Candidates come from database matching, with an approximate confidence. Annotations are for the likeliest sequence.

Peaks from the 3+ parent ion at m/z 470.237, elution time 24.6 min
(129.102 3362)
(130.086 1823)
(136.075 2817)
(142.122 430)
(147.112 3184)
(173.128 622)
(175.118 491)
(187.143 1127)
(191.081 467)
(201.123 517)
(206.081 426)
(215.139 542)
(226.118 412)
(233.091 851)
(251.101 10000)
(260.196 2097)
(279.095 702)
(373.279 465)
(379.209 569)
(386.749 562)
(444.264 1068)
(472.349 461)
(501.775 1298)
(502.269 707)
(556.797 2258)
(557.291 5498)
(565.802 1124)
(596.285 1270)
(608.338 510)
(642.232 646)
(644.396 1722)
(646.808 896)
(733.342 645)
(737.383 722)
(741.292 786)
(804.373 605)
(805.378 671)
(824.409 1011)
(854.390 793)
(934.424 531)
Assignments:
y1 147.112
y2 260.196
y3 373.279
y3++ 187.143
y4 472.349
y6 644.396
y7++ 386.749
y8++ 444.264
y9++ 501.775
y10++ 565.802
b2 279.095
y1-H2O 129.102
y1-NH3 130.086
y10-H2O++ 556.797
y10-NH3++ 557.291
a2 251.101
Y immonium 136.075
Putative IDs:
* DYQDDKGDVILK (0.99)
Elemental formula: C61H97N15O23
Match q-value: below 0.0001
From protein: Eukaryotic translation initiation factor 4C (eif-1.a, Q9TXU7)
Location: 83-94
Observed mass: 1407.689 Da

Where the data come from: Organism: Caenorhabditis elegans. Conditions of this sample: material: embryos; treatment: heat stress (26 °C); extract: GFP-Trap immunoprecipitation. Cleavage enzyme: trypsin. The instrument in this experiment was Orbitrap Exploris 480; ions were fragmented by HCD.